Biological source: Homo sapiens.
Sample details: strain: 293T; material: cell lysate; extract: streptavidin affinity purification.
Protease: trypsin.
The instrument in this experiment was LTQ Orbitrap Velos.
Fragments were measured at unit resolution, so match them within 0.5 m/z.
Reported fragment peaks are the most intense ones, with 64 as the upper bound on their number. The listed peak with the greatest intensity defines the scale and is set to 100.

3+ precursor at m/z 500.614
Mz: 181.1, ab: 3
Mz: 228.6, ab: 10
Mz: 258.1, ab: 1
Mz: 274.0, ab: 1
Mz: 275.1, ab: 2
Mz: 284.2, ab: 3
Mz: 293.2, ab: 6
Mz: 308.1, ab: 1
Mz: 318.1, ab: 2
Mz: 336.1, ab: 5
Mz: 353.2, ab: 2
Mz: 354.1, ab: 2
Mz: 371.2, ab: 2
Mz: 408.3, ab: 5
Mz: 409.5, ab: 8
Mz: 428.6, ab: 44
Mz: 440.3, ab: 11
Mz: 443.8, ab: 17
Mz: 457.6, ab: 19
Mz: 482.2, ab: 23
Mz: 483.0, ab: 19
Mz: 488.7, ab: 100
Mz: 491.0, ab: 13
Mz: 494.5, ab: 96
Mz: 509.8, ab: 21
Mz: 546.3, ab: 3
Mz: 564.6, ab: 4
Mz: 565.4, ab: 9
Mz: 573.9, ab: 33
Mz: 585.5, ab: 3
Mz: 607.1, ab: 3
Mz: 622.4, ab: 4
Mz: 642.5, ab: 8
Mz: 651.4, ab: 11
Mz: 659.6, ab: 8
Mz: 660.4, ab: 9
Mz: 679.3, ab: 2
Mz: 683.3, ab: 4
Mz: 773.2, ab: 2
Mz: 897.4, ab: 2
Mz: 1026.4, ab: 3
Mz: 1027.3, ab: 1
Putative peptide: ESHQK(+4)ATEELR(+6)R(+6) (prob. 99%)
Calculated monoisotopic mass: 1498.8193 Da; Share of listed intensity explained: 56%; Backbone bonds with an ion: 8 of 11; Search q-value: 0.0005; Protein: Interferon-induced GTP-binding protein Mx2 (MX2, P20592); Protein positions: 395-406; Precursor neutral mass: 1498.820 Da; Order taken from the database: E1-S2, T7-E8, L10-R11
Interpreted peaks:
- prec-H2O+++, 494.5
- y10+++, 428.6
- y9++, 573.9
- b4+, 482.2
- y8++, 509.8
- y7++, 443.8
- b11-H2O++, 651.4
- y3++, 228.6
- b11++, 660.4
- y10++, 642.5
- y4++, 293.2
- y6++, 408.3
- b3-H2O+, 336.1
- y1+, 181.1
- y4+, 585.5
- b3+, 354.1